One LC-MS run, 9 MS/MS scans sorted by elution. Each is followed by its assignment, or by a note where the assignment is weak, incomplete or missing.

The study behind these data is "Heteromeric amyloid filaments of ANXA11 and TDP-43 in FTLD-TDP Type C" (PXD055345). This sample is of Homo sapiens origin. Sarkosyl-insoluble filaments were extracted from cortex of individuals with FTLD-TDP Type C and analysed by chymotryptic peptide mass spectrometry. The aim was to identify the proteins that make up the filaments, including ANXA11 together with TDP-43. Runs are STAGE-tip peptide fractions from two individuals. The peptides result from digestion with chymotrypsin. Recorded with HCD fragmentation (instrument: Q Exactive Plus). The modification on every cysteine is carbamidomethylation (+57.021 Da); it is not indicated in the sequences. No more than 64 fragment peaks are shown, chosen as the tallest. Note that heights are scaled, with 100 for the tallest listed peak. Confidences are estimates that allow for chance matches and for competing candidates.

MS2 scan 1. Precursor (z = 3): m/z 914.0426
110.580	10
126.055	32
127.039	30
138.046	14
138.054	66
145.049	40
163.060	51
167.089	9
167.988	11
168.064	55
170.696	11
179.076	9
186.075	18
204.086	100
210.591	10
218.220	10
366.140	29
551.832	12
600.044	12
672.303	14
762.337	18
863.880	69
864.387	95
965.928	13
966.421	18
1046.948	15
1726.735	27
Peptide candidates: not identified
Measured neutral mass: 2739.106 Da

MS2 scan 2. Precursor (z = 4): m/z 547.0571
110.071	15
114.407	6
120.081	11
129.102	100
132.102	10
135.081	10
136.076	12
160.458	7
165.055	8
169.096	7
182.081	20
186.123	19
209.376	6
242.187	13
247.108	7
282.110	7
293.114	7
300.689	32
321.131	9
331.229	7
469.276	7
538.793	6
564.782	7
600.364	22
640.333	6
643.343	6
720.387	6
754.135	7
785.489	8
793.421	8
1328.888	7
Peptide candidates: no confident match
Measured neutral mass: 2184.199 Da

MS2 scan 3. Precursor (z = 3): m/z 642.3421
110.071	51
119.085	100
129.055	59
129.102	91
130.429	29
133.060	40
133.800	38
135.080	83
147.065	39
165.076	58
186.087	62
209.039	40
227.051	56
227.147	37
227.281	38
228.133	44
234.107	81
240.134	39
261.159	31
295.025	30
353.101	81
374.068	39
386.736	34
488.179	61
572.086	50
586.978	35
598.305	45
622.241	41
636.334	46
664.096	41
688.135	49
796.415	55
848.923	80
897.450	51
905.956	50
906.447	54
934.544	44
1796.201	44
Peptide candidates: unknown
Measured neutral mass: 1924.004 Da

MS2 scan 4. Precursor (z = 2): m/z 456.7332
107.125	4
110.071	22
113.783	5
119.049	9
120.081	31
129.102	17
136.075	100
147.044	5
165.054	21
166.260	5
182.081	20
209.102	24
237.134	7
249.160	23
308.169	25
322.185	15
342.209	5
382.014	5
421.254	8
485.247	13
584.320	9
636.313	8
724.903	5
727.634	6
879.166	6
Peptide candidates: unknown
Measured neutral mass: 911.452 Da

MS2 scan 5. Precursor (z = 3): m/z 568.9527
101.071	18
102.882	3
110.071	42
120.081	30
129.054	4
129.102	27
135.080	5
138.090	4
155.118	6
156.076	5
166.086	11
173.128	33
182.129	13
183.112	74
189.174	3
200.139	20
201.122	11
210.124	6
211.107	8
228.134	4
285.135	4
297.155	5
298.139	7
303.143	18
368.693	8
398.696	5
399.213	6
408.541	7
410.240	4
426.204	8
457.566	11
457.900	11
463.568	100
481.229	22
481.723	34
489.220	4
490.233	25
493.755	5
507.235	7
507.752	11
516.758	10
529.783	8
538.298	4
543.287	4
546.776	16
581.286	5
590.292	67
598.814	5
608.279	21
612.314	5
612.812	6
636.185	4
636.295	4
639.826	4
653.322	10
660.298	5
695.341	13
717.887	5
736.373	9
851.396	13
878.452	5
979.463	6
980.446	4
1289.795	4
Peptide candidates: not identified
Measured neutral mass: 1703.836 Da

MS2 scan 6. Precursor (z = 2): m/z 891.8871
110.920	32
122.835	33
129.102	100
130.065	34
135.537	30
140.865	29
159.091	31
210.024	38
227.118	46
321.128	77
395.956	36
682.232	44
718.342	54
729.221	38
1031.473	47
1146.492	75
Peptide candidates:
  KCCGLVNGAADWGNNF: weak
Measured neutral mass: 1781.760 Da
Fragment matches: 718.342 [b6+] | 1031.473 [b10+] | 1146.492 [b11+ +D] | 159.091 [immonium W]

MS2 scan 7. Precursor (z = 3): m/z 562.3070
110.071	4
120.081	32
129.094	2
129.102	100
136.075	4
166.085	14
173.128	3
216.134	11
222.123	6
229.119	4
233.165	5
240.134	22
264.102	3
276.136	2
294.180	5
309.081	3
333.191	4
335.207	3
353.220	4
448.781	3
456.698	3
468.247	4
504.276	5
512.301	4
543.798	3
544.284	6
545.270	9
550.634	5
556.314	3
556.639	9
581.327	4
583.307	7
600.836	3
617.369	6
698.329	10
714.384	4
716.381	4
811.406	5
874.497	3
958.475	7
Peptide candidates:
  EKIDLKFIDTTSKF: very strong
Backbone bonds with an ion: 8 of 13
Species: Homo sapiens
Measured neutral mass: 1683.899 Da
Stretches of unproven order: E1-K2, I3-L5, T10-S12
Fragment matches: 166.085 [y1+ +F] | 294.180 [y2+ +K] | 583.307 [y5+ +TTS] | 698.329 [y6+ +D] | 811.406 [y7+ +I] | 958.475 [y8+ +F] | 543.798 [y9++ +K] | 714.384 [y12++ +IDL] | 874.497 [b7+] | 240.134 [b2-H2O+] | 353.220 [b3-H2O+] | 468.247 [b4-H2O+] | 581.327 [b5-H2O+] | 556.314 [prec-H2O+++] | 556.639 [prec-NH3+++] | 216.134 [int SK] | 229.119 [int ID] | 504.276 [int DLKF] | 120.081 [immonium F]

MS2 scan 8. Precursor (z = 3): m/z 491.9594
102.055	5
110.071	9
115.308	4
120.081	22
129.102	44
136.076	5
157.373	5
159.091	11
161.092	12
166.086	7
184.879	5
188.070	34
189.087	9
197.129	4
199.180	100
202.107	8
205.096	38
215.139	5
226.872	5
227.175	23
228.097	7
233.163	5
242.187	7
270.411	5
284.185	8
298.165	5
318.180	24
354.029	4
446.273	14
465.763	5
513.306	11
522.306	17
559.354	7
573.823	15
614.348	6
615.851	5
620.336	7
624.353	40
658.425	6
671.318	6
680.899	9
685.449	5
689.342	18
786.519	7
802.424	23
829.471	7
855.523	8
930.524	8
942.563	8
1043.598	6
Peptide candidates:
  LLTSGTDKVIKLW: very strong
Backbone bonds with an ion: 9 of 12
Species: Homo sapiens
Measured neutral mass: 1472.856 Da
Stretches of unproven order: S4-D7
Fragment matches: 205.096 [y1+ +W] | 318.180 [y2+ +L] | 446.273 [y3+ +K] | 559.354 [y4+ +I] | 658.425 [y5+ +V] | 786.519 [y6+ +K] | 573.823 [y10++] | 624.353 [y11++ +T] | 680.899 [y12++ +L] | 227.175 [b2+ +LL] | 199.180 [a2+] | 161.092 [int TS-CO] | 189.087 [int TS] | 197.129 [int LT-H2O] | 215.139 [int LT] | 242.187 [int IK] | 159.091 [immonium W]

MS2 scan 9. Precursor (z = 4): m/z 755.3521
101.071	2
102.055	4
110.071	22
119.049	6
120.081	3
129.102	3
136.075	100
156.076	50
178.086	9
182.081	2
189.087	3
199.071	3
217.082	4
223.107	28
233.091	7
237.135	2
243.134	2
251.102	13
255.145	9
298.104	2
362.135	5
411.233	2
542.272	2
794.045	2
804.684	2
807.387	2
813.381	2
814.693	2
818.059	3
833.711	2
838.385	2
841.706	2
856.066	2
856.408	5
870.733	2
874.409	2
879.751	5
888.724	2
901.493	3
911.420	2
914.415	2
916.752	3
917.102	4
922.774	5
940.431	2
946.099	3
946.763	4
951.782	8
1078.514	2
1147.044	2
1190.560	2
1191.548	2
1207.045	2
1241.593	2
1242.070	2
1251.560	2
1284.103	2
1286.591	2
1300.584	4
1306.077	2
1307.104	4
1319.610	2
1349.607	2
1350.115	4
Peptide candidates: not identified
Measured neutral mass: 3017.379 Da